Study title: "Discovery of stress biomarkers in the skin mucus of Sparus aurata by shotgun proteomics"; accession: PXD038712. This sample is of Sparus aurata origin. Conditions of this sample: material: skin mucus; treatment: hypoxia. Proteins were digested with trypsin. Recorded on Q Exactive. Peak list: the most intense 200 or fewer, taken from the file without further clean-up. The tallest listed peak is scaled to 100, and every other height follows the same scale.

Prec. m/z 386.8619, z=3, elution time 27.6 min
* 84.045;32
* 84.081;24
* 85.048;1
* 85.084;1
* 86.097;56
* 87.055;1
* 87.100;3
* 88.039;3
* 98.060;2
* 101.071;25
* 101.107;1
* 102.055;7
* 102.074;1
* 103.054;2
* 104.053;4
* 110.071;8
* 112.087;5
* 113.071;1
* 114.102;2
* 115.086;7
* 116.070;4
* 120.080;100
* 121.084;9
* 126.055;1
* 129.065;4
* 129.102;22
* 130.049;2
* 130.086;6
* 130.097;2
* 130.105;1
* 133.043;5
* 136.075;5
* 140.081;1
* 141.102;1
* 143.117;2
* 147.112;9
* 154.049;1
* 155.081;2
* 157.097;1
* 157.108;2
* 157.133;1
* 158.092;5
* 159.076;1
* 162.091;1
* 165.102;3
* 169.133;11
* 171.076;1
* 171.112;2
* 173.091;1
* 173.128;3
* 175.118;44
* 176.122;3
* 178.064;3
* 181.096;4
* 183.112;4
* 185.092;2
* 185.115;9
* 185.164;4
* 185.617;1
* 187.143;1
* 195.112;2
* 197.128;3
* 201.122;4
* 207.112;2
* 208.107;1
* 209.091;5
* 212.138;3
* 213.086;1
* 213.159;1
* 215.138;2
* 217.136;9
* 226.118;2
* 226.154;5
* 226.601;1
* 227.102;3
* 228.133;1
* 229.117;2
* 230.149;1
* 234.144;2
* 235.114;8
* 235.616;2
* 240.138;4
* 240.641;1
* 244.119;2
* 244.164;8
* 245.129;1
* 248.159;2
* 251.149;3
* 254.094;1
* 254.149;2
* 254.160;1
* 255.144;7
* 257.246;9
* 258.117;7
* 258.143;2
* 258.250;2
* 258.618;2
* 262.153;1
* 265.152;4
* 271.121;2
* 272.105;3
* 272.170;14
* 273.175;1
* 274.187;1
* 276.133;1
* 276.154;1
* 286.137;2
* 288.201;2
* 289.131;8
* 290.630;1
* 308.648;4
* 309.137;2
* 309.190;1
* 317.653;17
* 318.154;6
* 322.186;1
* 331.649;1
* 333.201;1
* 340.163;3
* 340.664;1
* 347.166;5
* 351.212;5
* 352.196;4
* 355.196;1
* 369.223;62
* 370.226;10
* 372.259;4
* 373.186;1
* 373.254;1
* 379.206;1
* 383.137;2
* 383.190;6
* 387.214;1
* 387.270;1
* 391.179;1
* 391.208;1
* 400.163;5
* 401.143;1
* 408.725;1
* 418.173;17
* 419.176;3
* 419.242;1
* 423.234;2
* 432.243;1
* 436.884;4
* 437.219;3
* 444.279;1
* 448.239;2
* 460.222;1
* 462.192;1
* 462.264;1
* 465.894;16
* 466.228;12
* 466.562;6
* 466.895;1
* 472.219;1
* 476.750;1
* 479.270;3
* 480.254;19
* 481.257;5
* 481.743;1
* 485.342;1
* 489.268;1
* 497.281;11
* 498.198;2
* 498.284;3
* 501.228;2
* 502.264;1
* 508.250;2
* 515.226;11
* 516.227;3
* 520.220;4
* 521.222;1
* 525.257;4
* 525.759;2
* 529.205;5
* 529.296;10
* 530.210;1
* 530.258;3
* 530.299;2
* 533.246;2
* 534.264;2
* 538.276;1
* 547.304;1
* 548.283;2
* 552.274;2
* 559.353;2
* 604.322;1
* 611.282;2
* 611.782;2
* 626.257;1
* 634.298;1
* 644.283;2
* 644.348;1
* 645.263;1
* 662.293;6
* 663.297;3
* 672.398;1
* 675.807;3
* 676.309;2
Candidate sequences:
* C(cam)KEPFQPPR (confidence 0.99)
Mods: carbamidomethylation on C1
Calculated mass: 1157.5652 Da
Bonds covered: 7 of 8
Order taken from the database: C1-K2
Peak assignments:
m/z 84.045: imm E-H2O
m/z 84.081: imm K-NH3
m/z 85.048: imm E-H2O 13C
m/z 85.084: imm K-NH3 13C
m/z 101.071: imm Q
m/z 101.107: imm K
m/z 102.055: imm E
m/z 102.074: imm Q 13C
m/z 112.087: imm R-NH3
m/z 120.080: imm F
m/z 121.084: imm F 13C
m/z 133.043: a1
m/z 157.108: y1-H2O
m/z 158.092: y1-NH3
m/z 175.118: y1
m/z 176.122: y1 13C
m/z 185.115: y3^2+
m/z 185.617: y3^2+ 13C
m/z 195.112: internal PP
m/z 209.091: internal EP-H2O
m/z 226.118: internal QP
m/z 227.102: internal EP
m/z 230.149: internal KE-CO
m/z 245.129: internal PF
m/z 254.160: y2-H2O
m/z 255.144: y2-NH3
m/z 258.117: b4^2+
m/z 258.143: internal KE
m/z 258.618: b4^2+ 13C
m/z 271.121: b2-H2O
m/z 272.105: b2-NH3
m/z 272.170: y2
m/z 273.175: y2 13C
m/z 276.133: internal FQ
m/z 289.131: b2
m/z 331.649: b5^2+
m/z 351.212: y3-H2O
m/z 352.196: y3-NH3
m/z 355.196: internal KEP
m/z 369.223: y3
m/z 370.226: y3 13C
m/z 373.186: internal PFQ
m/z 400.163: b3-H2O
m/z 401.143: b3-NH3
m/z 418.173: b3
m/z 419.176: b3 13C
m/z 479.270: y4-H2O
m/z 480.254: y4-NH3
m/z 481.257: y4-NH3 13C
m/z 497.281: y4
m/z 498.198: b4-NH3
m/z 498.284: y4 13C
m/z 502.264: internal KEPF
m/z 515.226: b4
m/z 516.227: b4 13C
m/z 634.298: a5
m/z 644.283: b5-H2O
m/z 644.348: y5
m/z 645.263: b5-NH3
m/z 662.293: b5
m/z 663.297: b5 13C